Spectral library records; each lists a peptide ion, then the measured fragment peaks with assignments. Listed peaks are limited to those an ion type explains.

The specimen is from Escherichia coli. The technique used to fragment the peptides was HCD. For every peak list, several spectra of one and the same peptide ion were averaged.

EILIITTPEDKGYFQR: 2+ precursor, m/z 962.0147
1567.8156:0.17 <y13> | 1454.7352:0.62 <y12>
1341.6501:0.82 <y11> | 1240.5989:0.36 <y10>
1139.5536:1.00 <y9> | 953.5063:0.14 <p-NH3++>
953.0053:0.07 <p-H2O++> | 913.4593:0.07 <y7>
840.9545:0.10 <y14++> | 798.4304:0.30 <y6>
784.4162:0.11 <y13++> | 727.8709:0.14 <y12++>
671.3267:0.10 <y11++> | 670.3366:0.07 <y5>
620.7991:0.07 <y10++> | 582.3877:0.08 <b5>
570.2802:0.12 <y9++> | 469.3052:0.43 <b4>
451.2927:0.07 <b4-H2O> | 441.3098:0.14 <a4>
356.2197:0.91 <b3> | 338.2091:0.20 <b3-H2O>
244.1321:0.07 <internal DK> | 243.1349:0.55 <b2>
225.1250:0.05 <b2-H2O> | 215.1399:0.26 <a2>
175.1200:0.14 <y1>
Probability: 99%

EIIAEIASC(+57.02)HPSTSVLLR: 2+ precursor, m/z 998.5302
1640.8329:0.12 <y15> | 1569.8029:0.14 <y14>
1440.7585:0.19 <y13> | 1327.6768:0.56 <y12>
1256.6378:0.38 <y11> | 1169.6060:0.20 <y10>
1009.5802:0.36 <y9> | 989.5117:0.23 <p-H2O++>
902.4577:0.12 <b17-H2O++> | 877.9655:0.19 <y16++ M+1>
877.4617:0.14 <y16++> | 872.5207:1.00 <y8>
820.9237:0.15 <y15++> | 785.3960:0.09 <y14++>
720.8821:0.16 <y13++> | 669.3781:0.10 <b6>
664.3422:0.12 <y12++> | 587.3857:0.06 <y5>
556.2991:0.39 <b5> | 538.2893:0.10 <b5-H2O>
528.3030:0.11 <a5> | 409.2439:0.09 <b4-H2O>
401.2877:0.08 <y3> | 356.2179:0.23 <b3>
338.2065:0.16 <b3-H2O> | 288.2026:0.13 <y2>
243.1339:0.44 <b2> | 225.1224:0.10 <b2-H2O>
215.1390:0.36 <a2> | 201.0874:0.13 <internal AE>
185.1287:0.08 <internal IA> | 175.1192:0.38 <y1>
Probability: 99%

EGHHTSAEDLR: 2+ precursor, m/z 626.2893
964.3772:0.08 <b9> | 946.3672:0.09 <b9-H2O>
928.4524:0.30 <y8> | 910.4408:0.05 <y8-H2O>
791.3900:0.38 <y7> | 773.3801:0.03 <y7-H2O>
702.2961:0.02 <b7-H2O> | 690.3424:0.18 <y6>
631.2605:0.02 <b6-H2O> | 617.2852:0.19 <p-H2O++>
603.3125:0.04 <y5> | 562.2359:0.04 <b5>
544.2314:0.04 <b5-H2O> | 533.2580:0.07 <y9++>
532.2737:0.02 <y4> | 524.2531:0.03 <y9-H2O++>
464.7284:0.09 <y8++> | 461.1899:0.08 <b4>
455.7234:0.08 <y8-H2O++> | 443.1788:0.06 <b4-H2O>
433.1949:0.09 <a4> | 403.2303:0.04 <y3>
324.1306:0.28 <b3> | 306.1200:0.17 <b3-H2O>
296.1357:0.03 <a3> | 288.2033:1.00 <y2>
275.1255:0.07 <internal HH> | 271.1769:0.05 <y2-NH3>
247.1307:0.03 <internal HH-CO> | 239.1142:0.06 <internal HT>
211.1193:0.01 <internal HT-CO> | 195.0881:0.05 <internal GH>
175.1193:0.21 <y1> | 167.0931:0.02 <internal GH-CO>
158.0927:0.05 <y1-NH3> | 112.0873:0.02 <imm R-NH3>
110.0717:0.68 <imm H> | 102.0553:0.03 <a1>
Probability: 99%

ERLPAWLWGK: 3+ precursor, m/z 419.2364
760.4163:0.03 <y6> | 753.4050:0.19 <b6>
689.3771:0.11 <y5> | 567.3257:0.55 <b5>
549.3149:0.09 <b5-H2O> | 539.3308:0.27 <a5>
503.2977:0.32 <y4> | 399.2350:0.47 <b3>
390.2136:0.50 <y3> | 381.2254:0.10 <b3-H2O>
373.1861:0.05 <y3-NH3> | 371.2417:0.06 <a3>
345.1902:0.04 <y5++> | 336.6789:0.04 <y5-NH3++>
286.1511:0.18 <b2> | 269.1242:0.08 <b2-NH3>
268.1399:0.03 <b2-H2O> | 252.1531:0.04 <y4++>
248.6479:0.03 <b4++> | 204.1344:0.39 <y2>
187.1079:0.11 <y2-NH3> | 186.1239:0.07 <y2-H2O>
159.0918:1.00 <imm W> | 147.1130:0.23 <y1>
130.0864:0.12 <y1-NH3> | 129.1024:0.25 <y1-H2O>
102.0555:0.04 <a1>
Probability: 99%